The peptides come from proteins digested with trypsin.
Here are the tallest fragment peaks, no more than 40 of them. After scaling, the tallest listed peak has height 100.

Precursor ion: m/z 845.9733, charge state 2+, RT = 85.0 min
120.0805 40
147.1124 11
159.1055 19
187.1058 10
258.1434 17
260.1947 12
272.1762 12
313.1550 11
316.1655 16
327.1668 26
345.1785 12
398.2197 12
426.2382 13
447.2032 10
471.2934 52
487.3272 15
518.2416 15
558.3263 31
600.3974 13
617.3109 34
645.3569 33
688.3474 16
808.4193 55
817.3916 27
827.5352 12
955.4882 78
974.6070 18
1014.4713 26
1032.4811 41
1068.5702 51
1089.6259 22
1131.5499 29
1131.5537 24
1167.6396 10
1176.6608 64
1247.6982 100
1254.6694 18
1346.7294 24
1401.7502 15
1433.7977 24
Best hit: SGISVASDFNLLNLLK [0.99]
PTMs: none
Elemental formula: C76H127N19O24
Calculated monoisotopic mass: 1689.9301 Da
Mass error: +1.1 ppm
Share of listed intensity explained: 37%
Bond coverage: 11 of 15
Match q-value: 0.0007
Residues the ladder does not order: S1-I3, N10-L11, N13-L14
Matched peaks:
120.0805 40 imm. F
147.1124 11 y1
159.1055 19 n/a
187.1058 10 n/a
258.1434 17 b3
260.1947 12 y2
272.1762 12 n/a
313.1550 11 n/a
316.1655 16 n/a
327.1668 26 b4-H2O
345.1785 12 b4
398.2197 12 n/a
426.2382 13 b5-H2O
447.2032 10 n/a
471.2934 52 n/a
487.3272 15 y4
518.2416 15 n/a
558.3263 31 n/a
600.3974 13 y5
617.3109 34 n/a
645.3569 33 n/a
688.3474 16 n/a
808.4193 55 n/a
817.3916 27 n/a
827.5352 12 y7
955.4882 78 n/a
974.6070 18 y8
1014.4713 26 n/a
1032.4811 41 n/a
1068.5702 51 n/a
1089.6259 22 y9
1131.5499 29 n/a
1131.5537 24 n/a
1167.6396 10 n/a
1176.6608 64 y10
1247.6982 100 y11
1254.6694 18 n/a
1346.7294 24 n/a
1401.7502 15 n/a
1433.7977 24 y13
Likely co-fragmented peptide: WIM[Oxidation]AVAESQVFSVLFYSSPNLK [z=3] - b3 447.20, y4 471.29, b4 518.24, y5 558.33, b5 617.31, y6 645.36, b6 688.35, y7 808.42, b7 817.39, y8 955.49, b9 1032.48, y9 1068.57, b10 1131.55, y10 1167.64, y11 1254.67